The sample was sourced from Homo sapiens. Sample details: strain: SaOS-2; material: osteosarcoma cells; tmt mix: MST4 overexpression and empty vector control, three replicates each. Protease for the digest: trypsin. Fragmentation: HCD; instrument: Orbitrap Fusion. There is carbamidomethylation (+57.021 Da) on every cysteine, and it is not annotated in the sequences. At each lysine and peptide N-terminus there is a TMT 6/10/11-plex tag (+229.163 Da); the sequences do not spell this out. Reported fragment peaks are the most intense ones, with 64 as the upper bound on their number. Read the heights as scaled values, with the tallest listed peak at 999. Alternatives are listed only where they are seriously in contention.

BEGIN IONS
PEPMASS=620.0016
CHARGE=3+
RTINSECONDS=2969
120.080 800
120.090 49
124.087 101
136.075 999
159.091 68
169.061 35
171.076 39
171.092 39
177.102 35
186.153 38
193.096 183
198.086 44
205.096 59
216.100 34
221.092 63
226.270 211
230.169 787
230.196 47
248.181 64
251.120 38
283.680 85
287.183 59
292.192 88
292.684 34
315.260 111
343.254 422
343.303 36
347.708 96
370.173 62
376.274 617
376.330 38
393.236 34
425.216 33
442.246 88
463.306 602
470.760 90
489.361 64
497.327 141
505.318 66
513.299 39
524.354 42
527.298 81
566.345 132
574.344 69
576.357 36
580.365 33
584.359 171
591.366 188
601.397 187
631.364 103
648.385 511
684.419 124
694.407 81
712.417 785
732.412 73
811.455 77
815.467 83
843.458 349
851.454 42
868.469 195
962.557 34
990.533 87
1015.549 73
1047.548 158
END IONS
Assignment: LPGSQMFGYGQSK
Assignment confidence: 0.99
Chemical formula: C78[13C]8H134N18[15N]2O23S; Mass error: -1.7 ppm; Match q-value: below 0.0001; Protein match: RNA-binding protein 6 (RBM6, P78332); Residues: 413-425; Species: Homo sapiens; Neutral mass: 1856.983 Da
Matched peaks: 136.08 [imm. Y]; 120.08 [imm. F]; 230.17 [cleaved tag]; 712.42 [b5]; 376.27 [y1]; 463.31 [y2]; 648.39 [y4]; 343.25 [b1]; 843.46 [b6]; 868.47 [y6]; 591.37 [y3]; 193.10 [internal GY-28]; 584.36 [b4]; 1047.55 [b8]; 497.33 [b3]; 566.35 [b4-18]; 684.42 [a5]; 315.26 [a1]; 631.36 [y4-17]; 990.53 [b7]; 815.47 [a6]; 694.41 [b5-18]; 811.46 [y5]; 574.34 [y3-17]; 221.09 [internal GY]; 370.17 [internal PGSQ]; 205.10 [internal FG]; 287.18 [y3-18^2]; 177.10 [internal FG-28]